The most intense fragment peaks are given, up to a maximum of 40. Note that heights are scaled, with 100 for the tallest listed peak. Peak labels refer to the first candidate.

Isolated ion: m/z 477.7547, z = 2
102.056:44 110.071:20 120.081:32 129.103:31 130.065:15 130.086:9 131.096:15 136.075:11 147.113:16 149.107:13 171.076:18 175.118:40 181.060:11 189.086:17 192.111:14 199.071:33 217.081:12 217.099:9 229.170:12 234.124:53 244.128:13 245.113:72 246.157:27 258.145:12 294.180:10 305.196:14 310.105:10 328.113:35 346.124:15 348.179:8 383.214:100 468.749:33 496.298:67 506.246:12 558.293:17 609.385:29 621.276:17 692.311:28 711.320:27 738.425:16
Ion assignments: 175.118 [y(1)], 246.157 [y(2)], 383.214 [y(3)], 496.298 [y(4)], 609.385 [y(5)], 305.196 [y(5)++], 738.425 [y(6)], 217.081 [b(2)], 346.124 [b(3)], 199.071 [b(2)-H2O], 328.113 [b(3)-H2O], 102.056 [a(1)], 189.086 [a(2)], 468.749 [prec-H2O++], 110.071 [imm(H)]
Best candidate: ESELIHAR (confident)
Mods: none; Chemical formula: C40H67N13O14; Calculated monoisotopic mass: 953.4930 Da; Matched intensity: 51%; Backbone bonds with an ion: 6 of 7; Measured neutral mass: 953.495 Da

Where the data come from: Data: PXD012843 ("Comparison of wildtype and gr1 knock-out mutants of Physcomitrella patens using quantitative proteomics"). The biological material was derived from Physcomitrium patens. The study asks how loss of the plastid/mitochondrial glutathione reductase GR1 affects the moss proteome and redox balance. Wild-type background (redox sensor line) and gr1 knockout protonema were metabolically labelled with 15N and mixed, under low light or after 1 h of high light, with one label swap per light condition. Sample details: material: protonema; treatment: high light; time: 1 h; mixed genotypes: wild type background (plastid roGFP2 sensor line) and gr1 knockout. Digestion was done with trypsin. Spectra were recorded on Q Exactive using HCD fragmentation.